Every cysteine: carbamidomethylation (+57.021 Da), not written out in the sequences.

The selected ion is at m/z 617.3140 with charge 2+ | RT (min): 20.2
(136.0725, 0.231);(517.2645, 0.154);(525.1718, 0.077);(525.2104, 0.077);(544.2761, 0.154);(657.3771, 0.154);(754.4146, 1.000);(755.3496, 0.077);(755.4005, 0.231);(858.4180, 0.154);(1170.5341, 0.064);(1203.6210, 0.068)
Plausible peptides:
1. YSSAAPLSPNAR - 0.90
Theoretical neutral mass: 1232.6149 Da; Error: -1.2 ppm; From protein: PsbP domain-containing protein 5, chloroplastic (LOC101507302, A0A1S2Y919); Protein positions: 114-125; Taxon: Cicer arietinum; Observed mass: 1232.613 Da
Ion assignments: y5 = 544.2761; y6 = 657.3771; y7 = 754.4146

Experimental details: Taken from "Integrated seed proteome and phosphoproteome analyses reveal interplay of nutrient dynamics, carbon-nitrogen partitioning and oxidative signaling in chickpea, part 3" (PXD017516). The analysed material came from Cicer arietinum. Phosphoproteome study of chickpea seeds across three sequential developmental phases (nutrient synthesis, accumulation and utilization), spanning the photoheterotrophic developing seed to mature and germinating seeds. TiO2-enriched phosphopeptides from each phase were analysed in triplicate. Cleavage enzyme: trypsin. The instrument used was TripleTOF 6600.